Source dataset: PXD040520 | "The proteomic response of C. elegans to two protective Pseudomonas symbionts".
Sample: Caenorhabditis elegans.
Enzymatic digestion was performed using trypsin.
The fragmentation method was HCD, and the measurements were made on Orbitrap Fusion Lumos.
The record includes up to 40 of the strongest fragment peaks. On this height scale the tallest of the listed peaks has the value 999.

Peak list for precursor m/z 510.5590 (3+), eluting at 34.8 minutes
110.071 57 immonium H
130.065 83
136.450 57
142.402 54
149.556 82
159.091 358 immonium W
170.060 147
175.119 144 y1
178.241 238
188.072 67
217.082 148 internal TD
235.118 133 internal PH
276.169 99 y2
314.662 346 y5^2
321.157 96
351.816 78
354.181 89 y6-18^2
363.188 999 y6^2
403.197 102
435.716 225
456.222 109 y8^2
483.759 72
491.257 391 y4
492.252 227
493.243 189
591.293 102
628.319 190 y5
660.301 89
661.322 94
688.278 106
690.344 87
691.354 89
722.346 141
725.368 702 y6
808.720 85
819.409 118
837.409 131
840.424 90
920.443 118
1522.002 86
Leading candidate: WTDTDADPHNTTR
Conf.: high
Elemental formula: C63H92N20O25; Calculated monoisotopic mass: 1528.6542 Da; Precursor error: +0.6 ppm; Share of listed intensity explained: 55%; Bond coverage: 6 of 12; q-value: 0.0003; Order taken from the database: W1-D5, A6-D7, N10-T11